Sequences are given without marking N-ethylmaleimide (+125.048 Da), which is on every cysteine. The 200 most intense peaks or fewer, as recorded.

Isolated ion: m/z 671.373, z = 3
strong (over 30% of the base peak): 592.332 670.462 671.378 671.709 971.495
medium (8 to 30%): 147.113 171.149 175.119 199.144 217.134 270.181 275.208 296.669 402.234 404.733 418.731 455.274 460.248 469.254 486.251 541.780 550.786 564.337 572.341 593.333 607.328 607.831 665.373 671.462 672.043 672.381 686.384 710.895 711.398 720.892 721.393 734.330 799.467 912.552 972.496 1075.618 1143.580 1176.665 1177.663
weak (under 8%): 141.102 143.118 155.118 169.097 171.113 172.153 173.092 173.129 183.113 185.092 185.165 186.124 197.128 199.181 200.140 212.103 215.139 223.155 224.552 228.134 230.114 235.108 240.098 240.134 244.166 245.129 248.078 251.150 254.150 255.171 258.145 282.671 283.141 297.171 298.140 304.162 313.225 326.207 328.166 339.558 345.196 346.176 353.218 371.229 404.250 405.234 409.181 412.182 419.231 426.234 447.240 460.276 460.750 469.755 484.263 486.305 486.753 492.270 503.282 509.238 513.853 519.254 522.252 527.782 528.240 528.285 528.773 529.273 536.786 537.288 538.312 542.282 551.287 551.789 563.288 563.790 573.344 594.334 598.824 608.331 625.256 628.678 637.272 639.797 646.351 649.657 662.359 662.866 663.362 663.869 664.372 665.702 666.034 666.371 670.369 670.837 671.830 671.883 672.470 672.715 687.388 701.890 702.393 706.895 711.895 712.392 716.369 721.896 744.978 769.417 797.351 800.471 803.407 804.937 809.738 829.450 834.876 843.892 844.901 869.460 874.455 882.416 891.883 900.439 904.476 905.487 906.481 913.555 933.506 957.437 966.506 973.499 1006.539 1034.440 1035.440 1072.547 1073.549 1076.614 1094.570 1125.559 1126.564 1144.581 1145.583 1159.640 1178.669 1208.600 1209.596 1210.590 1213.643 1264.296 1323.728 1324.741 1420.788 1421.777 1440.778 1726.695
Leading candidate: RVAQHPFTYILNPAEKK
Probability: 99%
Modifications: none; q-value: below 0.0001; From protein: Tripeptidyl-peptidase 2 (TppII, Q9V6K1); Location: 1099-1115; Protein's organism: Drosophila melanogaster; Neutral mass: 2011.097 Da
Fragment assignments: 147.113 -> y1 +K, 275.208 -> y2 +K, 404.250 -> y3 +E, 572.341 -> y5 +PA, 686.384 -> y6 +N, 799.467 -> y7 +L, 912.552 -> y8 +I, 1075.618 -> y9 +Y, 538.312 -> y9^2, 1176.665 -> y10 +T, 1323.728 -> y11 +F, 1420.788 -> y12 +P, 710.895 -> y12^2, 455.274 -> b4, 592.332 -> b5 +H, 296.669 -> b5^2, 345.196 -> b6^2 +P, 418.731 -> b7^2 +F, 469.254 -> b8^2 +T, 550.786 -> b9^2 +Y, 1213.643 -> b10 +I, 607.328 -> b10^2, 663.869 -> b11^2 +L, 1440.778 -> b12 +N, 720.892 -> b12^2, 769.417 -> b13^2 +P, 804.937 -> b14^2 +A, 869.460 -> b15^2 +E, 933.506 -> b16^2 +K, 1159.640 -> y10-NH3, 701.890 -> y12-H2O^2, 460.248 -> b8-H2O^2, 541.780 -> b9-H2O^2, 564.337 -> a5, 665.373 -> precursor-H2O^3, 671.378 -> precursor^3, 141.102 -> PA-CO internal, 143.118 -> VA-CO internal, 169.097 -> PA internal, 171.113 -> VA internal, 200.140 -> LN-CO internal, 212.103 -> NP internal, 217.134 -> PF-CO internal, 228.134 -> LN internal, 240.134 -> EK-H2O internal, 245.129 -> PF internal, 258.145 -> EK internal, 283.141 -> NPA internal, 298.140 -> PAE internal, 328.166 -> PFT-H2O internal, 346.176 -> PFT internal, 412.182 -> NPAE internal, 426.234 -> PAEK internal, 509.238 -> PFTY internal, 297.171 -> b5^2 iso1, 419.231 -> b7^2 iso1, 460.750 -> b8-H2O^2 iso1, 469.755 -> b8^2 iso1, 542.282 -> b9-H2O^2 iso1, 551.287 -> b9^2 iso1, 551.789 -> b9^2 iso2, 573.344 -> y5 iso1, 593.333 -> b5 iso1, 594.334 -> b5 iso2, 607.831 -> b10^2 iso1, 608.331 -> b10^2 iso2, 664.372 -> b11^2 iso1, 665.702 -> precursor-H2O^3 iso1, 666.034 -> precursor-H2O^3 iso2, 666.371 -> precursor-H2O^3 iso3, 671.709 -> precursor^3 iso1, 672.043 -> precursor^3 iso2, 672.381 -> precursor^3 iso3, 687.388 -> y6 iso1, 702.393 -> y12-H2O^2 iso1, 711.398 -> y12^2 iso1, 711.895 -> y12^2 iso2, 712.392 -> y12^2 iso3, 721.393 -> b12^2 iso1, 721.896 -> b12^2 iso2, 800.471 -> y7 iso1, 913.555 -> y8 iso1, 1076.614 -> y9 iso1, 1177.663 -> y10 iso1, 1178.669 -> y10 iso2, 1324.741 -> y11 iso1

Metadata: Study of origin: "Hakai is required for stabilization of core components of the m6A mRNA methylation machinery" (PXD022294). Sampled organism(s): Drosophila melanogaster. Sample details: strain: S2R+; material: cells; genotype: control knockdown (lacZ dsRNA). Digestion of the proteins employed trypsin. Precursors were fragmented using HCD; instrument: Q Exactive Plus.